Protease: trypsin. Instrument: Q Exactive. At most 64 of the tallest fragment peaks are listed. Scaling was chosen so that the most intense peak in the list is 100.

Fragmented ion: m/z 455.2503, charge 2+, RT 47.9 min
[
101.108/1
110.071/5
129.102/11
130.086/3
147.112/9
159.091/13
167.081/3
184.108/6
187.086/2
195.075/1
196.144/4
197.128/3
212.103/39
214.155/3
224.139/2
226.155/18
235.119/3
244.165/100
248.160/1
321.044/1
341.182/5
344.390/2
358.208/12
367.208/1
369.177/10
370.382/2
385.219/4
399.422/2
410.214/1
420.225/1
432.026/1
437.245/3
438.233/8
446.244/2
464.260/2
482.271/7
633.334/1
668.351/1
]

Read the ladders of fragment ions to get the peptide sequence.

In neutral form, the 2+ precursor at m/z 455.2503 has a mass of 908.486 Da.

y series, reading in from the C-terminus, initial value water plus a proton (19.018):
y1 147.112: +128.094 = K
y2 248.160: +101.048 = T
y3 385.219: +137.059 = H
y4 482.271: +97.052 = P
y5 668.351: +186.080 = W
From the last y ion up to MH+: 241.14 = a gap that fits L/I + Q (order open)

These steps get as far as {241.14}WPHTK, leaving the gaps open.

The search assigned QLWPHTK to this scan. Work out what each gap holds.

Gap 241.14 -> QL (241.143)
Total: 908.487 Da calculated, 908.486 Da from the precursor.

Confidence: confident
Peak labels:
147.112 y1
248.160 y2
385.219 y3
482.271 y4
668.351 y5
129.102 y1-H2O
130.086 y1-NH3
367.208 y3-H2O
464.260 y4-H2O
224.139 b2-H2O
410.214 b3-H2O
214.155 a2
446.244 prec-H2O²⁺
101.108 Imm-K
110.071 Imm-H
159.091 Imm-W